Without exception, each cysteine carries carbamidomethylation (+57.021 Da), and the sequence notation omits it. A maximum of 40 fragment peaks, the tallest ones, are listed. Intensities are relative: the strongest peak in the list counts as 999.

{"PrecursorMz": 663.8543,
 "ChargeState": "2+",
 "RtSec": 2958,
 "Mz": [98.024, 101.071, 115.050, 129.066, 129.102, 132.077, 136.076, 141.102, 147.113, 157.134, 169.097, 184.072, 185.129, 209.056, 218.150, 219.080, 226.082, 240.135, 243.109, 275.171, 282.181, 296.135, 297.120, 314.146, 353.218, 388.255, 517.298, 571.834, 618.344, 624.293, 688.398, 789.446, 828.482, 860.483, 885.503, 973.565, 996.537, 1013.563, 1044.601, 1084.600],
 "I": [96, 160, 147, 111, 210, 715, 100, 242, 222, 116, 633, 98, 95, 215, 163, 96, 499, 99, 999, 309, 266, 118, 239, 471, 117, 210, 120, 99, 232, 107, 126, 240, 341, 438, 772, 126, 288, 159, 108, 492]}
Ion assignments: 101.071 (immonium Q); 129.066 (int. GA); 129.102 (y1-H2O); 147.113 (y1); 218.150 (y2); 226.082 (b2-NH3); 243.109 (b2); 275.171 (y3); 296.135 (b3-H2O); 297.120 (b3-NH3); 314.146 (b3); 388.255 (y4); 517.298 (y5); 618.344 (y6); 828.482 (y8); 885.503 (y9); 996.537 (y10-NH3); 1013.563 (y10); 1084.600 (y11)
Candidate peptides: {"NQAQGPLTEIGAK": "very strong"}
Elemental formula: C56H95N17O20
Theoretical neutral mass: 1325.6939 Da
Error: +0.1 ppm
Bond coverage: 10 of 12
Stretches of unproven order: N1-Q2, P6-L7

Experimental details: Sampled organism(s): Dicentrarchus labrax. Sample details: material: liver; time: 85 days of feeding. The sample was digested using trypsin. Mass spectrometer: Q Exactive.